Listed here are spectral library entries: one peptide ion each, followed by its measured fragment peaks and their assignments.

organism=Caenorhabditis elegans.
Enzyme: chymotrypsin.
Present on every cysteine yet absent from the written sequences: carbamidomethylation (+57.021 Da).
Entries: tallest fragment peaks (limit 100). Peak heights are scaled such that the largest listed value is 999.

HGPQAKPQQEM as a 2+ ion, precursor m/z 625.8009
1136.51:200
1113.53:179 "y10"
1056.52:218 "y9"
1039.85:107
1026.90:106
1007.46:137
923.43:103
914.44:165
870.41:308
844.44:92 "b8"
836.44:105
831.41:147 "y7"
801.37:133
774.34:111
757.32:105
739.41:105
721.81:107
632.27:461 "y5"
623.29:153
619.33:196 "b6"
615.25:152 "y5-NH3"
600.39:93
566.08:97
551.28:125 "b10++"
535.79:105
528.76:120 "y9++"
524.00:134
508.26:111
491.24:529 "b5"
487.55:100
487.22:156
483.22:217 "PQQE internal"
482.27:123 "KPQQ internal"
463.24:92
445.72:101
431.24:222
425.25:194 "PQAK internal"
420.20:180 "b4"
407.16:205 "y3"
389.15:192 "y3-H2O"
354.18:398 "PQQ internal"
348.85:80
324.13:104
297.19:80
297.16:99 "PQA internal"
292.16:89
288.92:84
288.57:81
288.28:86
261.09:147 "y2-H2O"
258.11:92
246.18:153
240.13:132
237.69:82
226.12:557
209.37:80
205.12:143
201.12:155
198.12:117
196.59:82
195.11:111
195.09:839 "b2"
187.11:77
182.55:70
167.09:166 "a2"
150.06:184 "y1"
147.93:131
147.92:222
147.90:130
147.89:97
147.87:66
147.11:298
137.20:68
136.89:65
136.08:78
134.08:61
132.88:65
132.16:61
130.09:236
129.10:999
129.07:61
115.09:80
Reliability: secure, 99%

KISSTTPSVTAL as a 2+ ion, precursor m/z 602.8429
1073.59:101 "b11"
1055.58:41 "b11-H2O"
1006.00:48
1002.55:367 "b10"
984.54:522 "b10-H2O"
974.55:71 "a10"
966.53:62
940.51:41
904.49:40
901.50:511 "b9"
896.40:40
883.49:220 "b9-H2O"
873.50:176 "a9"
865.48:93
813.43:41
802.43:983 "b8"
784.42:680 "b8-H2O"
774.44:68 "a8"
766.41:66
761.36:41
743.36:46
725.35:43
642.31:48
624.30:53
618.35:999 "b6"
600.34:383 "b6-H2O"
590.35:237 "a6"
587.34:72 "y6"
582.33:200
574.32:45
572.34:64
564.32:64
517.30:110 "b5"
514.29:45
499.29:65 "b5-H2O"
492.77:131 "b10-H2O++"
486.26:44
483.77:71
481.28:65
478.77:86
474.76:85
472.24:76
468.25:88
465.75:41
461.76:43
456.25:111 "PSVTA internal"
442.25:68 "b9-H2O++"
433.25:45
428.25:127
394.24:40
392.71:141 "b8-H2O++"
385.21:180 "TPSV internal"
379.21:65
377.17:169 "SSTT internal"
373.17:73
367.20:757
359.16:115
349.19:76
341.18:54
329.22:62 "b3"
304.19:140 "y3"
300.67:45 "b6-H2O++"
284.16:131 "PSV internal"
270.14:104
266.15:203 "PSV-H2O internal"
258.11:46
256.17:64
254.15:59
251.10:40
244.13:48
242.19:86 "b2"
240.13:53
238.15:40
229.12:49
226.12:45
205.10:43
203.14:660 "y2"
203.10:45 "TT internal"
201.12:113 "IS internal"
199.11:71 "TP internal"
197.16:65
188.07:40
185.13:124 "y2-H2O"
185.09:179 "PS internal"
183.11:132 "IS-H2O internal"
182.08:176
173.13:42 "IS-CO internal"
173.09:651 "TA internal"
171.11:66 "TP-CO internal"
169.10:64
167.08:158 "PS-H2O internal"
165.05:63
157.13:110
157.10:92 "PS-CO internal"
155.08:50 "TA-H2O internal"
145.10:310 "TA-CO internal"
136.08:134
132.10:534 "y1"
129.10:517
120.08:144
Reliability: secure, 99%

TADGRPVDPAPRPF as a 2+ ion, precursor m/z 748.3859
1348.70:18
1216.60:14 "b12-NH3"
1208.65:147 "y11"
995.53:78 "y9"
980.48:41 "b10"
952.48:22 "a10"
945.48:16
812.39:743 "b8"
799.41:13 "y7"
794.38:13 "b8-H2O"
768.36:42
740.40:54
726.37:20
718.86:11
714.39:12
684.38:999 "y6"
669.37:13
667.36:13 "y6-NH3"
617.32:17 "b12++"
537.31:50
525.28:156
516.29:40 "y4"
501.24:78 "b5"
499.27:33 "y4-NH3"
484.21:21 "b5-NH3"
453.29:15
438.23:16
422.25:86 "PAPR internal"
405.22:10
399.11:11
394.26:12
312.16:24 "PVD internal"
312.13:27
288.12:12 "b3"
263.14:61 "y2"
254.16:25 "RP internal"
237.13:31
214.13:17 "GR internal"
212.14:19
197.10:17
173.09:17 "b2"
145.10:15 "a2"
129.10:16
Reliability: secure, 99%